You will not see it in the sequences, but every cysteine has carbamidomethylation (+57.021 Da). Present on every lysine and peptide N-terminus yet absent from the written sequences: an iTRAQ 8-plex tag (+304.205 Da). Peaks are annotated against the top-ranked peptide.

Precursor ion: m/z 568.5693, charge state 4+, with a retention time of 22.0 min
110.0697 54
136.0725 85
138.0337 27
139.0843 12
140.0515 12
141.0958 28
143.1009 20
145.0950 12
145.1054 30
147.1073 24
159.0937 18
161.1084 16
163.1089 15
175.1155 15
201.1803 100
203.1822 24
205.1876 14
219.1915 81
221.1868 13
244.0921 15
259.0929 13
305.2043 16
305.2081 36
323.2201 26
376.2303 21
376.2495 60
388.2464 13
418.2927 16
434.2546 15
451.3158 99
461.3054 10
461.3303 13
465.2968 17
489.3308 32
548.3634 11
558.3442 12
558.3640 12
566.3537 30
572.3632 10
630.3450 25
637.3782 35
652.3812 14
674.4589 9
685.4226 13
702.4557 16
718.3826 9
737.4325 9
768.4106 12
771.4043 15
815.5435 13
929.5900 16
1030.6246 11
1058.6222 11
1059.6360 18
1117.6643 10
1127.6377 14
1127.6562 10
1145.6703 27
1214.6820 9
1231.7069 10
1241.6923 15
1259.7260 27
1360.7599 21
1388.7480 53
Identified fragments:
451.3158  y1
461.3054  b1
465.2968  b5(2+)
566.3537  y2
630.3450  b8(2+)
637.3782  y3
674.4589  a3
685.4226  b3-NH3
702.4557  b3
768.4106  b10(2+)
815.5435  b4
929.5900  b5
1058.6222  b6
1117.6643  a7
1127.6562  b7-H2O
1145.6703  b7
1231.7069  a8
1241.6923  b8-H2O
1259.7260  b8
1360.7599  a9
1388.7480  b9
Shortlist:
  RQLLNESNEFVADK: 0.99
Modifications: only the fixed ones; Elemental formula: C85[13C]14H163N27[15N]2O31; Theoretical neutral mass: 2270.2480 Da; Mass error: +0.0 ppm; Matched intensity: 32%; Bonds covered: 12 of 13; Measured neutral mass: 2270.248 Da

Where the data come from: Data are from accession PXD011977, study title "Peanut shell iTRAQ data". The sample under study is from Arachis hypogaea. Conditions of this sample: run type: fraction series; material: shell; extract: high-pH reversed-phase peptide fraction; itraq channels: mixed treatment conditions. Proteolysis was carried out with trypsin. The spectra were recorded on TripleTOF 5600.